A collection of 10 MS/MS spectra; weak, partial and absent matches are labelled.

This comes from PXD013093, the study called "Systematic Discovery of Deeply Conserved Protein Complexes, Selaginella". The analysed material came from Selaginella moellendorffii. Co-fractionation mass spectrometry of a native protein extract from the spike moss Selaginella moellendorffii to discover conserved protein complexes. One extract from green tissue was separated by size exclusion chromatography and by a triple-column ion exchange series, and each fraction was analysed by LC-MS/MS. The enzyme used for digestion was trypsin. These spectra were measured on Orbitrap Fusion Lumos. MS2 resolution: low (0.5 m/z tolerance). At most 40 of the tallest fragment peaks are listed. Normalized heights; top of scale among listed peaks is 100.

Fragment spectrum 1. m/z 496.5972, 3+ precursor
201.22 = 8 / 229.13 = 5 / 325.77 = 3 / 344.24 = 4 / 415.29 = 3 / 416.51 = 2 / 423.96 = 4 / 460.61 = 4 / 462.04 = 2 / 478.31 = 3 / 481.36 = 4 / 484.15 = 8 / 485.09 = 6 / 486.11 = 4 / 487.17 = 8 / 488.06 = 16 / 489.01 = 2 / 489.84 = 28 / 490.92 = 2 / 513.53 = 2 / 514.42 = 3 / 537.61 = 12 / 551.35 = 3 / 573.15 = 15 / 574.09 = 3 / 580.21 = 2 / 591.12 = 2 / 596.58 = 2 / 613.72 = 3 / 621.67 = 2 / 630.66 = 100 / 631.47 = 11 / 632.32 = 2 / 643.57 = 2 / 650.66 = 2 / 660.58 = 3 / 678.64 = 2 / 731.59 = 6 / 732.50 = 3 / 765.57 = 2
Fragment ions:
| m/z | ion |
|---|---|
| 551.35 | y4 |
| 423.96 | y7 2+ |
| 488.06 | y8 2+ |
| 537.61 | y9 2+ |
| 573.15 | y10 2+ |
| 630.66 | y11 2+ |
| 229.13 | b2 |
| 344.24 | b3 |
| 415.29 | b4 |
| 514.42 | b5 |
| 201.22 | a2 or y2-NH3 |
Rank 1: DLDAVKPVVDW[Dioxidation]AK
Reliability: highly likely
Mass error: +2.0 ppm
Intensity explained: 58%
Bonds covered: 6 of 12

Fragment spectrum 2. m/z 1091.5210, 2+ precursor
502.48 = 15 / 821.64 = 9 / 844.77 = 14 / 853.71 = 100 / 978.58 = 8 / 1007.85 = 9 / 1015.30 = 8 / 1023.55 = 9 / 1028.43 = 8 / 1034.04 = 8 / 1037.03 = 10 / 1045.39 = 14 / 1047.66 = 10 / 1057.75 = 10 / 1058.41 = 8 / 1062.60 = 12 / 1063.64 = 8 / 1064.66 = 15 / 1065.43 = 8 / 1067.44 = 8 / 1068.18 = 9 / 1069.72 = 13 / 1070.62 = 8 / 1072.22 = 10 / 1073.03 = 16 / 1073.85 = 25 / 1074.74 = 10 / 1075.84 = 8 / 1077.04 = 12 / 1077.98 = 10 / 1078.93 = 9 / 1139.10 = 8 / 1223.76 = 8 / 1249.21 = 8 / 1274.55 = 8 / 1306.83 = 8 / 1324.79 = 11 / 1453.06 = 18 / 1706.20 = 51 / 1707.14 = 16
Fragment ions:
| m/z | ion |
|---|---|
| 502.48 | y4 |
| 821.64 | y7 |
| 1007.85 | y9 |
| 1223.76 | y11 |
| 1324.79 | y12 |
| 1453.06 | y13 |
| 1706.20 | y16 |
| 853.71 | y16 2+ |
| 1306.83 | y12-H2O |
| 844.77 | y16-H2O 2+ |
| 1707.14 | y16 13C |
Rank 1: FETVPGVQTSEADFTAPETR
Reliability: highly likely
Mass error: +2.2 ppm
Intensity explained: 47%
Bonds covered: 7 of 19
Species: Selaginella moellendorffii

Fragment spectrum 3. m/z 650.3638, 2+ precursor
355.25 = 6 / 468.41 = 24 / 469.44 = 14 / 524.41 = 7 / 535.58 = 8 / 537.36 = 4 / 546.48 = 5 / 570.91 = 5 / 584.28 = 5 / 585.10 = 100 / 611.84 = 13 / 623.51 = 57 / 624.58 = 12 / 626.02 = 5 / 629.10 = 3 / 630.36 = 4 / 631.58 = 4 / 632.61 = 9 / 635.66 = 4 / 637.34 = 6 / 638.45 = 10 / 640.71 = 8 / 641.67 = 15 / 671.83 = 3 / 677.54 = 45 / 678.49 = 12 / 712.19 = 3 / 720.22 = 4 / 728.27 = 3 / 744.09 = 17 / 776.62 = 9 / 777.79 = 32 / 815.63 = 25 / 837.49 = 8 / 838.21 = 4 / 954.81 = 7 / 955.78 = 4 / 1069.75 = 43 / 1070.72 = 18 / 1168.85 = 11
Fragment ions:
| m/z | ion |
|---|---|
| 677.54 | y6 |
| 776.62 | y7 |
| 524.41 | b5 |
| 623.51 | b6 |
| 954.81 | b9 |
| 1069.75 | b10 |
| 1168.85 | b11 |
| 641.67 | prec-H2O 2+ |
| 624.58 | b6 13C |
| 678.49 | y6 13C |
| 955.78 | b9 13C |
| 1070.72 | b10 13C |
Rank 1: IPVDVVPSFDVL
Reliability: almost certain
Mass error: +0.6 ppm
Intensity explained: 42%
Bonds covered: 5 of 11

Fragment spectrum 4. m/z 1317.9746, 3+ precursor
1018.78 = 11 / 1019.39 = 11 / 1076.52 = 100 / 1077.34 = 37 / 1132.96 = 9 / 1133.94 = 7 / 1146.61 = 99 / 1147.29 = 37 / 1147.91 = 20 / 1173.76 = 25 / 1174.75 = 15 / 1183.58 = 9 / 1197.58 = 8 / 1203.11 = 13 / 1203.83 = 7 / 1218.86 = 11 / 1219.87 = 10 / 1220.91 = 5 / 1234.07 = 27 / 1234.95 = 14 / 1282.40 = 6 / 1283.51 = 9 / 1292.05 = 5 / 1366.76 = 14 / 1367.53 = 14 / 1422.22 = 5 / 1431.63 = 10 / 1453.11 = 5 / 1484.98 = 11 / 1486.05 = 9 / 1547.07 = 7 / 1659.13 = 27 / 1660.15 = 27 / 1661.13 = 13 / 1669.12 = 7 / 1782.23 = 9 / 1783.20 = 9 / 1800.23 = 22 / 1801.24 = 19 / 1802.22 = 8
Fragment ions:
| m/z | ion |
|---|---|
| 1453.11 | y13 |
| 1018.78 | y18 2+ |
| 1132.96 | y20 2+ |
| 1234.07 | y22 2+ |
| 1283.51 | y23 2+ |
| 1484.98 | b12 |
| 1800.23 | b15 |
| 1669.12 | b14-H2O |
| 1782.23 | b15-H2O |
| 1486.05 | b12 13C |
| 1783.20 | b15-H2O 13C |
| 1801.24 | b15 13C |
Rank 1: FINNEYNDVYLVTTIDPM[Oxidation]PLEAFTLQESEVSDVK at M+2
Reliability: about even
Other candidates: FINNEYNDVYLVTTIDPM[Oxidation]PLEAFTLQ[Deamidated]ESEVSDVK at M+1, less likely
A deamidated peptide is hard to tell from a heavier isotope of the unmodified one.

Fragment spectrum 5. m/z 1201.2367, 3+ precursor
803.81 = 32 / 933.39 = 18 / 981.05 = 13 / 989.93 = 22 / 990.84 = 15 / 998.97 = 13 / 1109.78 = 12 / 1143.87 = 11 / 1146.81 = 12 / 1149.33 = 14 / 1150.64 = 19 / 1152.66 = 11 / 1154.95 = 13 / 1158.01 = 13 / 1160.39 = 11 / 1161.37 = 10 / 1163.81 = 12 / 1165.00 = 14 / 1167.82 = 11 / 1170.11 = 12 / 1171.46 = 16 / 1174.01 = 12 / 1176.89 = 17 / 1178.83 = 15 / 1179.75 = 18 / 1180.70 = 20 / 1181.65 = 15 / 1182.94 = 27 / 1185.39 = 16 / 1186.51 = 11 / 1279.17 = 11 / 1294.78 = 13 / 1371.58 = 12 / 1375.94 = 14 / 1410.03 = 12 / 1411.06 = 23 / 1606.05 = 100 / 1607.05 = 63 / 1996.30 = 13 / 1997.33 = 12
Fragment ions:
| m/z | ion |
|---|---|
| 1109.78 | y11 |
| 1294.78 | y13 |
| 1410.03 | y14 |
| 1606.05 | y16 |
| 803.81 | y16 2+ |
| 1375.94 | b12 |
| 1996.30 | b18 |
| 998.97 | b18 2+ |
| 1182.94 | b22 2+ |
| 989.93 | b18-H2O 2+ |
| 1174.01 | b22-H2O 2+ |
| 1607.05 | y16 13C |
| 1997.33 | b18 13C |
Rank 1: LM[Oxidation]VSDKENEEALSTAFTIPVDGQGTTTGVSSEDR at M+1
Reliability: about even

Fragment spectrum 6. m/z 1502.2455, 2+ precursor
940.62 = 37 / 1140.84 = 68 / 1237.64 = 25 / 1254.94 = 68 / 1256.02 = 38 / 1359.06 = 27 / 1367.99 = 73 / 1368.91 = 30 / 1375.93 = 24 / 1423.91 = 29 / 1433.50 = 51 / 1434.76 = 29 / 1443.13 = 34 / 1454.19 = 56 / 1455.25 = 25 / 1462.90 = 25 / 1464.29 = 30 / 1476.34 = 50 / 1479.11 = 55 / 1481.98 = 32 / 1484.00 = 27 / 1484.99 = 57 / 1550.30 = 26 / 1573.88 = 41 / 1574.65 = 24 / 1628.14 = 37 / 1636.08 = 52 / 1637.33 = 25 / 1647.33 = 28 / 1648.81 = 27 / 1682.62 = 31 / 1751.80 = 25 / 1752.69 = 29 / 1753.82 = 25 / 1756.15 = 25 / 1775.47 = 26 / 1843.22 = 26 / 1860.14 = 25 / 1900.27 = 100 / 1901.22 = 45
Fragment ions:
| m/z | ion |
|---|---|
| 940.62 | y8 |
| 1140.84 | y10 |
| 1254.94 | y11 |
| 1367.99 | y12 |
| 1628.14 | y14 |
| 1756.15 | y15 |
| 1843.22 | y16 |
| 1900.27 | y17 |
| 1375.93 | b13 |
| 1636.08 | b15 |
| 1462.90 | y13-H2O |
| 1359.06 | b13-NH3 |
| 1256.02 | y11 13C |
| 1368.91 | y12 13C |
| 1901.22 | y17 13C |
Rank 1: NSIIIM[Oxidation]TSNIGSQFILNSLEAGESYER at M+1
Reliability: highly likely
Intensity explained: 45%
Bonds covered: 8 of 26

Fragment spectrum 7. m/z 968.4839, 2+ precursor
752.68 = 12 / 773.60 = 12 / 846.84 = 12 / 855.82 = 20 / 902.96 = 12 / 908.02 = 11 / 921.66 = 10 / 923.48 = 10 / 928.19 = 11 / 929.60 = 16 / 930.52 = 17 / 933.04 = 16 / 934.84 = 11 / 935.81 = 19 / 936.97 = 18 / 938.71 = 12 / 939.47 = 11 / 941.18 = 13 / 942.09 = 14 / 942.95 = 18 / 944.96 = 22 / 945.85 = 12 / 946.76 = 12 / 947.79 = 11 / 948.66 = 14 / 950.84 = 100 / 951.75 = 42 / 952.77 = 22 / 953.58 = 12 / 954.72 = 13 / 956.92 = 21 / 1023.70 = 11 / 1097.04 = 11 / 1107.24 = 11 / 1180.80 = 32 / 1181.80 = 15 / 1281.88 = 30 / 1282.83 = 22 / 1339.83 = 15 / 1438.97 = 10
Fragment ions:
| m/z | ion |
|---|---|
| 752.68 | y7 |
| 1180.80 | y11 |
| 1281.88 | y12 |
| 855.82 | y15 2+ |
| 1181.80 | y11 13C |
| 1282.83 | y12 13C |
Rank 1: IIQNWTNN[Deamidated]QAAQSAFTK
Reliability: less likely
Other candidates: IIQNWTNNQ[Deamidated]AAQSAFTK, less likely; IIQNWTN[Deamidated]NQAAQSAFTK, less likely
Positional isomers that this scan does not fully resolve.

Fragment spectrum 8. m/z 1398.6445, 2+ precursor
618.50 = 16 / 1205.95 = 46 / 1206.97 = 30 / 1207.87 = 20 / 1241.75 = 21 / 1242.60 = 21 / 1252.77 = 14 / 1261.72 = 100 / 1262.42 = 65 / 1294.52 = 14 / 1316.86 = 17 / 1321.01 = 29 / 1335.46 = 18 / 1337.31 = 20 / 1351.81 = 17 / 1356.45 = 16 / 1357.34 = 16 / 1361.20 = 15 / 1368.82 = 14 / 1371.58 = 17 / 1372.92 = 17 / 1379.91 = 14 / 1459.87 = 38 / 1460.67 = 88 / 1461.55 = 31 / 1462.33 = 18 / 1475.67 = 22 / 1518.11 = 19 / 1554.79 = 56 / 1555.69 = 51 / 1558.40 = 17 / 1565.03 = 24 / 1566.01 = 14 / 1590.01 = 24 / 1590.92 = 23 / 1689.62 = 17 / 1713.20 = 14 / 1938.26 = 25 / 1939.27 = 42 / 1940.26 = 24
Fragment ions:
| m/z | ion |
|---|---|
| 618.50 | y5 |
| 1205.95 | y10 |
| 1321.01 | y11 |
| 1565.03 | y13 |
| 1938.26 | y16 |
| 1590.01 | b13 |
| 1206.97 | y10 13C |
| 1566.01 | y13 13C |
| 1590.92 | b13 13C |
Rank 1: WSPWADNPEFEDDPDLYVFPNLK at M+2
Reliability: less likely
Other candidates: WSPWADN[Deamidated]PEFEDDPDLYVFPNLK at M+1, less likely
A deamidated peptide is hard to tell from a heavier isotope of the unmodified one.

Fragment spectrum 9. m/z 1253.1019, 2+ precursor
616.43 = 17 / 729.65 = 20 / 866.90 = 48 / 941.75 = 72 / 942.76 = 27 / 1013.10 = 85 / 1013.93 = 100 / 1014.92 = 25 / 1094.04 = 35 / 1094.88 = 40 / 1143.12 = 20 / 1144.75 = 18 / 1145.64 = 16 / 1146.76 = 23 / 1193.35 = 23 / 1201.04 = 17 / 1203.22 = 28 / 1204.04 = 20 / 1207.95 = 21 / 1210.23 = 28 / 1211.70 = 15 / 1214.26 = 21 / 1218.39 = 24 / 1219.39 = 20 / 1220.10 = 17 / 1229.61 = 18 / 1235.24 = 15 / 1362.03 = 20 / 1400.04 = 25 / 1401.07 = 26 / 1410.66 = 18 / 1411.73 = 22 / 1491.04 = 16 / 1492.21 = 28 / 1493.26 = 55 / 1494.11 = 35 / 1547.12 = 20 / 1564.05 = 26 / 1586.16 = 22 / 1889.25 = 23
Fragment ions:
| m/z | ion |
|---|---|
| 616.43 | y5 |
| 729.65 | y6 |
| 941.75 | y8 |
| 1586.16 | y14 |
| 1564.05 | b15 |
| 1889.25 | b18 |
| 1362.03 | b13-H2O |
| 942.76 | y8 13C |
Rank 1: NSVQGMNTSPESFIAPDIPGTWR at M+1
Reliability: about even

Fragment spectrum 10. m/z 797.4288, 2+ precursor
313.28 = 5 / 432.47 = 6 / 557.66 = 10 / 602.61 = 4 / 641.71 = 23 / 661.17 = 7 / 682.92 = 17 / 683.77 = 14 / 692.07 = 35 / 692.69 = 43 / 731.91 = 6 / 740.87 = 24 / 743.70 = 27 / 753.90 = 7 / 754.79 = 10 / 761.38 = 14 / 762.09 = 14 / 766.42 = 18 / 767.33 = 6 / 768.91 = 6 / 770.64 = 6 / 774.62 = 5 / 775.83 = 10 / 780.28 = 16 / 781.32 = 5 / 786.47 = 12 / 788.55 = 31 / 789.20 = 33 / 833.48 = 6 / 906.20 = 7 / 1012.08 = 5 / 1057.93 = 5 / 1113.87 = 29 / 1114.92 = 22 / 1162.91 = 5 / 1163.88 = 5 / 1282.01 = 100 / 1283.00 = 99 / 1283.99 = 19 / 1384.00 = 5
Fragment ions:
| m/z | ion |
|---|---|
| 432.47 | y4 |
| 602.61 | y6 |
| 786.47 | y8 |
| 1113.87 | y11 |
| 557.66 | y11 2+ |
| 1282.01 | y13 |
| 641.71 | y13 2+ |
| 692.07 | y14 2+ |
| 740.87 | y15 2+ |
| 313.28 | b3 |
| 1162.91 | b12 |
| 788.55 | prec-H2O 2+ |
| 1114.92 | y11 13C |
| 1163.88 | b12 13C |
| 1283.00 | y13 13C |
Rank 1: NPTPAPTEALAVLN[Deamidated]GK
Reliability: more likely than not